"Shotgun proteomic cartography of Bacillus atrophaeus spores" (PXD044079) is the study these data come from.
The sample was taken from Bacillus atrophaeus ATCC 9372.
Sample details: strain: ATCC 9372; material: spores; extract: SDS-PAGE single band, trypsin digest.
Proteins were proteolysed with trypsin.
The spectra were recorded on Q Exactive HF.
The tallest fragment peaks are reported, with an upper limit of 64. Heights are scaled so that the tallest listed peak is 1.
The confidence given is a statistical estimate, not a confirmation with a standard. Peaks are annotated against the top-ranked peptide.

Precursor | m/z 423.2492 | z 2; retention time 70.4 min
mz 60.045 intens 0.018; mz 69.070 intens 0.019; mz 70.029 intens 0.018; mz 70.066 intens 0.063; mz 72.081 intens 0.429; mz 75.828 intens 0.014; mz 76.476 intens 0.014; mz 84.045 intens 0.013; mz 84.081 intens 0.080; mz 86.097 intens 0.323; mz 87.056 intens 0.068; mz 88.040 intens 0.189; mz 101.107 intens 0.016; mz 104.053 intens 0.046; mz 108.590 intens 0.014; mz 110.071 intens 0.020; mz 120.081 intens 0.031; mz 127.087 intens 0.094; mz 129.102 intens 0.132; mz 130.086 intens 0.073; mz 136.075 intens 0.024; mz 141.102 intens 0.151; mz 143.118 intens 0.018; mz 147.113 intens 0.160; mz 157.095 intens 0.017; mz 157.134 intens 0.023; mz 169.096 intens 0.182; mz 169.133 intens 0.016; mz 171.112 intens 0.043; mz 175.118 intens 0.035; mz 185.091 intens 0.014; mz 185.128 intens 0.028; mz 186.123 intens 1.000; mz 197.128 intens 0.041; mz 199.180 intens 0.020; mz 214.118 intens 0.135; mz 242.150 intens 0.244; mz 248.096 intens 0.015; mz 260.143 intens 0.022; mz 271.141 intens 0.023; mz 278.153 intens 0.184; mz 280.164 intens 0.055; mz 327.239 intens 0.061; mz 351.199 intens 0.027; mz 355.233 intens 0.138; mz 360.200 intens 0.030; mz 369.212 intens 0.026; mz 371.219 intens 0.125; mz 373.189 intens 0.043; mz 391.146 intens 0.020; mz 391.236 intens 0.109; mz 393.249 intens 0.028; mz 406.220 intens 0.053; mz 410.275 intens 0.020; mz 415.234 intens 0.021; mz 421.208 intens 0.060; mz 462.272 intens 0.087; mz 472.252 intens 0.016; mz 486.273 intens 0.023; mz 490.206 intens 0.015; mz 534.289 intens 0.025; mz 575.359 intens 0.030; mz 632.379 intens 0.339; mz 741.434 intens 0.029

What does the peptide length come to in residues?
Residue count: 8.

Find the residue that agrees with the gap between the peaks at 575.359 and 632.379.
Taking the difference yields 57.020, in agreement with glycine (G), residue mass 57.021.

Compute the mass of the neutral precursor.
First m/z − 1.00728, then × 2: 844.484 Da.

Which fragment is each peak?
72.081 is imm V | 84.081 is imm K-NH3 | 86.097 is imm L/I | 87.056 is a1 | 101.107 is imm K | 104.053 is imm M | 129.102 is y1-H2O | 130.086 is y1-NH3 | 143.118 is internal GL-CO | 147.113 is y1 | 157.095 is internal VG | 157.134 is internal LA-CO | 171.112 is internal GL | 185.128 is internal LA | 186.123 is a2 | 214.118 is b2 | 242.150 is internal GLA | 260.143 is y2-H2O | 271.141 is b3 | 278.153 is y2 | 355.233 is internal GLAL | 391.236 is y3 | 462.272 is y4 | 575.359 is y5 | 632.379 is y6

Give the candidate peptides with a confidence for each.
NVGLALMK
Posterior probability: 0.99

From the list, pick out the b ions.
b2 and b3.

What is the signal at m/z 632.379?
You are looking at y6 at m/z 632.379, which corresponds to the last 6 residues (GLALMK), charge 1+.